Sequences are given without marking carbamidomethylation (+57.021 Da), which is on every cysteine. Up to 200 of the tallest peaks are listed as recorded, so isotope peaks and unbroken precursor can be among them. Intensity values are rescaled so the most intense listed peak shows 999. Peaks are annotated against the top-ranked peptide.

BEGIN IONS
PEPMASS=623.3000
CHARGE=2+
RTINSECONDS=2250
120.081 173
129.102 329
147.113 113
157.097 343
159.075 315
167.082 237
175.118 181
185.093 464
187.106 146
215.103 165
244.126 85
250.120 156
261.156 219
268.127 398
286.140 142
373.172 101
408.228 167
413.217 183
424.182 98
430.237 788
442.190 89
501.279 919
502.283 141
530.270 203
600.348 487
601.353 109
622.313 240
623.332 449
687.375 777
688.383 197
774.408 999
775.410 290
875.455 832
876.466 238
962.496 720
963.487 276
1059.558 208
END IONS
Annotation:
157.097 → PS-CO internal
159.075 → a2
167.082 → PS-H2O internal
175.118 → y1
185.093 → PS internal
187.106 → SV internal
268.127 → PST-H2O internal
286.140 → PST internal
373.172 → PSTS internal
413.217 → y4-NH3
430.237 → y4
501.279 → y5
502.283 → y5 M+1
530.270 → y11++
600.348 → y6
601.353 → y6 M+1
687.375 → y7
688.383 → y7 M+1
774.408 → y8
775.410 → y8 M+1
875.455 → y9
876.466 → y9 M+1
962.496 → y10
1059.558 → y11
Potential peptides:
* DAPSTSSVAPASR, 99%
PTMs: none; Molecular formula: C50H84N16O21; Calculated mass: 1244.5997 Da; Mass error: -11.4 ppm; Share of listed intensity explained: 79%; Species: Rattus norvegicus; Precursor neutral mass: 1244.585 Da

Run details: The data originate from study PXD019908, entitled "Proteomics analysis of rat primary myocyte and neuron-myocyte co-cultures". The sample originates from Rattus norvegicus. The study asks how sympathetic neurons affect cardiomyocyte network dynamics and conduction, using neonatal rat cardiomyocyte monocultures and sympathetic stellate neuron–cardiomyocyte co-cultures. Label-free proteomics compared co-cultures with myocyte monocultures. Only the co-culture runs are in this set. Cell lysates run briefly into SDS-PAGE, in-gel reduction, alkylation and trypsin digestion; nanoLC on 50 cm C18 column with 2 h gradient, Q Exactive label-free DDA. The sample was digested using trypsin. The mass spectrometer was Q Exactive.